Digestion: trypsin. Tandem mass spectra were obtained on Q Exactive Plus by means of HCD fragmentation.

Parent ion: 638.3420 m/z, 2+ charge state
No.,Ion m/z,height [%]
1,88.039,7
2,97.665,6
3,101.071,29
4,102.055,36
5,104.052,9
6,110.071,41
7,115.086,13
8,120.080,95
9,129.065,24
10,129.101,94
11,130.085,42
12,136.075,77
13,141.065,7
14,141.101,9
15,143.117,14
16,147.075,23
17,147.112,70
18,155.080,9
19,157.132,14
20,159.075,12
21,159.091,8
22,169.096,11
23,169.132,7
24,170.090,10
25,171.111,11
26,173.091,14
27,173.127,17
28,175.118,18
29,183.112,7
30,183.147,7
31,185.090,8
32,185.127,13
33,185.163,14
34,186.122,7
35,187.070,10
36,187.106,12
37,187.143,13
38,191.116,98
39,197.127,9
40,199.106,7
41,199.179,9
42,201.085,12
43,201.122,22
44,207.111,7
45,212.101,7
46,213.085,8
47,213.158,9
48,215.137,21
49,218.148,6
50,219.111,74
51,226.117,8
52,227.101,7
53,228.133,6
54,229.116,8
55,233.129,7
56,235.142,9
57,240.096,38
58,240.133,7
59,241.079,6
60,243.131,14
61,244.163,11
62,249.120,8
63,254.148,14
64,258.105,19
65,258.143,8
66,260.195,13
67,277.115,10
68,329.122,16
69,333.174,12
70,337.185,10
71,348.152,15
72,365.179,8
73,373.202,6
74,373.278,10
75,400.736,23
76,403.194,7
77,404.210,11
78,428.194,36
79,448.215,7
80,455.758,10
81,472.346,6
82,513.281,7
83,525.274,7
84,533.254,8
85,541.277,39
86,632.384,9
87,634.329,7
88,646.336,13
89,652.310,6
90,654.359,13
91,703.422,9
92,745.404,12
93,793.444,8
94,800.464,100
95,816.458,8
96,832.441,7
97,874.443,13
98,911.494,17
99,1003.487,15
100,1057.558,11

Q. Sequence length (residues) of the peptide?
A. 11 residues in total.

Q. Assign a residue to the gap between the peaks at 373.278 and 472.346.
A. Peak-to-peak difference 99.068; matches valine (V), residue mass 99.068.

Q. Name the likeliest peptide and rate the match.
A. AFEQPAC[Carbamidomethyl]VIIK (confidence 99%)

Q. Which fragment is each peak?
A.
  101.071 imm. Q
  102.055 imm. E
  120.080 imm. F
  129.101 y1-H2O
  130.085 y1-NH3
  147.112 y1
  191.116 a2
  219.111 b2
  260.195 y2
  348.152 b3
  373.278 y3
  400.736 y7^2
  428.194 internal-PAC[Carbamidomethyl]V
  472.346 y4
  541.277 internal-PAC[Carbamidomethyl]VI
  654.359 internal-PAC[Carbamidomethyl]VII
  800.464 y7
  911.494 y8-NH3
  1057.558 y9

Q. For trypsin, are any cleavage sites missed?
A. The peptide contains none.

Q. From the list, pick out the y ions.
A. y1, y2, y3, y4, y7 and y9.